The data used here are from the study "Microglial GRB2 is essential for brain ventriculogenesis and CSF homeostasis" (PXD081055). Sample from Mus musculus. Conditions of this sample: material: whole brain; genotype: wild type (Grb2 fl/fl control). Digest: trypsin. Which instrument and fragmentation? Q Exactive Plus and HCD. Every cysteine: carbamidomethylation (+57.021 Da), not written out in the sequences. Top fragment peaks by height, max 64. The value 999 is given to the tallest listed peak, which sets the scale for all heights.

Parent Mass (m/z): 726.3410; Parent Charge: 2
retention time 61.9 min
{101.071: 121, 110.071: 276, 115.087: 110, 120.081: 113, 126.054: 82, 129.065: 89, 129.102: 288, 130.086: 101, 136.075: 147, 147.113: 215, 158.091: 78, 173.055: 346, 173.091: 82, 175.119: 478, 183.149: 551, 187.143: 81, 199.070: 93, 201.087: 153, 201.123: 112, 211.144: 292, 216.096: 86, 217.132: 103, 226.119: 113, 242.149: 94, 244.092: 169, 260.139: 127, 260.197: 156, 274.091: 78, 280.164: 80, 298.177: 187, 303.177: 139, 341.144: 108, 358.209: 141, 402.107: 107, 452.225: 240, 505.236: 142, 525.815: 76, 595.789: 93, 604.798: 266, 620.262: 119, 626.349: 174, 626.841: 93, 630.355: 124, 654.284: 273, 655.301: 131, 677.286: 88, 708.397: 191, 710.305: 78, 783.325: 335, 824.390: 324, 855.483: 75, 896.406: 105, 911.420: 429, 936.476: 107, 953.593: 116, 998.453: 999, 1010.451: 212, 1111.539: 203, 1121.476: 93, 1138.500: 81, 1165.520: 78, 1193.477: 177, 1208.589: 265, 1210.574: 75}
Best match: DGAPLSSGISDYNR
Assignment confidence: almost certain, 99%
Modified residues: none | Theoretical neutral mass: 1450.6688 Da | Precursor error: -1.0 ppm | Share of listed intensity explained: 54% | Protein: Protein sidekick-2 (Sdk2, Q6V4S5) | Protein's organism: Mus musculus | Precursor neutral mass: 1450.667 Da
Matched peaks: 101.071 (internal-GA-CO); 129.065 (internal-GA); 136.075 (immonium Y); 158.091 (y1-NH3); 173.055 (b2); 175.119 (y1); 183.149 (internal-PL-CO); 201.123 (internal-LS); 211.144 (internal-PL); 216.096 (a3); 226.119 (internal-GAP); 244.092 (b3); 280.164 (internal-PLS-H2O); 298.177 (internal-PLS); 341.144 (b4); 452.225 (y3); 595.789 (y11-H2O 2+); 604.798 (y11 2+); 654.284 (y5); 824.390 (y7); 911.420 (y8); 998.453 (y9); 1111.539 (y10); 1208.589 (y11)